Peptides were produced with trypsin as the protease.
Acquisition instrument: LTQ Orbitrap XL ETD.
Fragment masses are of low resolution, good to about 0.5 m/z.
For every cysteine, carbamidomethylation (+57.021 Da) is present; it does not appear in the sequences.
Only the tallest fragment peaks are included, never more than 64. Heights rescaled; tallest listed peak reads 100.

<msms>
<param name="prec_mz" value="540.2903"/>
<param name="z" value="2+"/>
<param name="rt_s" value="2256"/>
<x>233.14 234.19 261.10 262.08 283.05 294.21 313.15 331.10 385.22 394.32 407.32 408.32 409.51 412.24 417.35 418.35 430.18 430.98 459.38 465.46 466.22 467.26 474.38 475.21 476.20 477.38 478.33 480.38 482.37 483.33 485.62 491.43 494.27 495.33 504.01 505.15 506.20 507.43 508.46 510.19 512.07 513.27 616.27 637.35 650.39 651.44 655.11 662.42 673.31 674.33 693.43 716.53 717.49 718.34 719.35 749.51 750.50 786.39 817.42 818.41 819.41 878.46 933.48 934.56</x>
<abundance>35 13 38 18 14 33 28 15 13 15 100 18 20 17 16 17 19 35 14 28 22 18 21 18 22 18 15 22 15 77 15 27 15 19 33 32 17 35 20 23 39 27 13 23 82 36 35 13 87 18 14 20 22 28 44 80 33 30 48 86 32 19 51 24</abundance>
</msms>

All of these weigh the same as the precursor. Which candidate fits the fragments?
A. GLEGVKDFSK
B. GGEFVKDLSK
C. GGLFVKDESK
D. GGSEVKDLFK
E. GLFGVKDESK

D

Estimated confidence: confident, 99%
Explained peaks:
* 294.21 = y2
* 407.32 = y3
* 650.39 = y5
* 749.51 = y6
* 878.46 = y7
* 483.33 = y8++
* 512.07 = y9++
* 331.10 = b4
* 430.18 = b5
* 673.31 = b7
* 786.39 = b8
* 933.48 = b9
* 313.15 = b4-H2O
* 412.24 = b5-H2O
* 408.32 = y3 isotope
* 651.44 = y5 isotope
* 674.33 = b7 isotope
* 750.50 = y6 isotope
* 934.56 = b9 isotope